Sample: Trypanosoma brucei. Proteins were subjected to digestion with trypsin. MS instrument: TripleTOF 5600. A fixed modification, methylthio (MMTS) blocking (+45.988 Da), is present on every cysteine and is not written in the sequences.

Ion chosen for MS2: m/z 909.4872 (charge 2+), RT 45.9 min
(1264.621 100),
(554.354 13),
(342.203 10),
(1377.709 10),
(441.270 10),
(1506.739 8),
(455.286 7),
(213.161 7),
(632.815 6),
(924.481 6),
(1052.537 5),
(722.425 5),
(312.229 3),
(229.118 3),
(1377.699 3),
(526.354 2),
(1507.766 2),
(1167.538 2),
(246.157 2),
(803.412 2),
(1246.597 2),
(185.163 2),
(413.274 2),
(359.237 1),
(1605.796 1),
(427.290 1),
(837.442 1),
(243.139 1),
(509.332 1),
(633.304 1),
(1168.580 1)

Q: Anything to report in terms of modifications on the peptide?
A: No modification to report.

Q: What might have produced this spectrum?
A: VLVELPDQSDSYIIAR
Probability correct: 99%

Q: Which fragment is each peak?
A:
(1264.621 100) [y11],
(554.354 13) [b5],
(342.203 10) [int LVE],
(1377.709 10) [unassigned],
(441.270 10) [b4],
(1506.739 8) [y13],
(455.286 7) [int LVEL],
(213.161 7) [b2],
(632.815 6) [y11(2+)],
(924.481 6) [y8],
(1052.537 5) [y9],
(722.425 5) [y6],
(312.229 3) [b3],
(229.118 3) [int VE],
(1377.699 3) [y12],
(526.354 2) [a5],
(1507.766 2) [y13+i],
(1167.538 2) [unassigned],
(246.157 2) [y2],
(803.412 2) [y14(2+)],
(1246.597 2) [y11-H2O],
(185.163 2) [a2],
(413.274 2) [a4],
(359.237 1) [y3],
(1605.796 1) [y14],
(427.290 1) [unassigned],
(837.442 1) [y7],
(243.139 1) [int EL],
(509.332 1) [unassigned],
(633.304 1) [unassigned],
(1168.580 1) [unassigned]

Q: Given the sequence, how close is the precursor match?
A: The calculated m/z comes out at 909.4858, for an error of +1.5 ppm.

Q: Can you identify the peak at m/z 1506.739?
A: m/z 1506.739 = y13; the last 13 residues (ELPDQSDSYIIAR), charge 1+.